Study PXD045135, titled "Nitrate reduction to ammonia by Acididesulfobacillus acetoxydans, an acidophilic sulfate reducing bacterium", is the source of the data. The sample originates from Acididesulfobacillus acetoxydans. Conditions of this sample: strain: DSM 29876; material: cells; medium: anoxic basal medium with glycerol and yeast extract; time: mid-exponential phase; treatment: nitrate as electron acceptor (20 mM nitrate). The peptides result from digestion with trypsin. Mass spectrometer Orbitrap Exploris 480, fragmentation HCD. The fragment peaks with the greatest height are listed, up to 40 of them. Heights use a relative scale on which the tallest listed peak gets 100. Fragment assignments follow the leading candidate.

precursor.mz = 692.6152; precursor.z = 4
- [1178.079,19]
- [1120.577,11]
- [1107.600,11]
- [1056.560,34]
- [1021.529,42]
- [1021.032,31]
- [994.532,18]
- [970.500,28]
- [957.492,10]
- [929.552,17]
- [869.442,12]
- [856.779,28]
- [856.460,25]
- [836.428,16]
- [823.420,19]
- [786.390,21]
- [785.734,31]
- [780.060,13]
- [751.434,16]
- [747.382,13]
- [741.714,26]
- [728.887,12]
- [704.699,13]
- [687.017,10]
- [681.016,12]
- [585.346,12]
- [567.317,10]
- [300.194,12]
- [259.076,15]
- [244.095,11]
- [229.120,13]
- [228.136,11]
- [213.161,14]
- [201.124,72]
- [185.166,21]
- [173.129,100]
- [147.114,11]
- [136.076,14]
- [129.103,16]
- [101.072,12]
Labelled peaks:
m/z 147.114: y1+ +K
m/z 869.442: y7+
m/z 970.500: y17++
m/z 1021.032: y18++ +T
m/z 681.016: y18+++
m/z 1056.560: y19++ +A
m/z 704.699: y19+++
m/z 1120.577: y20++ +Q
m/z 747.382: y20+++
m/z 1178.079: y21++ +D
m/z 785.734: y21+++
m/z 823.420: y22+++ +L
m/z 856.460: y23+++ +V
m/z 201.124: b2+ +TV
m/z 300.194: b3+ +V
m/z 129.103: y1-H2O+
m/z 173.129: a2+
m/z 185.166: int. VL-CO
m/z 213.161: int. VL
m/z 229.120: int. LD
m/z 244.095: int. DQ
m/z 101.072: Imm-Q
m/z 1021.529: y18++ iso1
Rank 1: TVVLDQATGEFRIPNGSIGHRWEGK
Match confidence: very likely
Modified residues: none
Formula: C122H191N37O37
Calculated monoisotopic mass: 2766.4202 Da
Precursor error: +4.2 ppm
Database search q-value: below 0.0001
From protein: nitrate reductase (quinone) (DEACI_1355, A0A8S0WF62)
Location: 375-399
Species: Acididesulfobacillus acetoxydans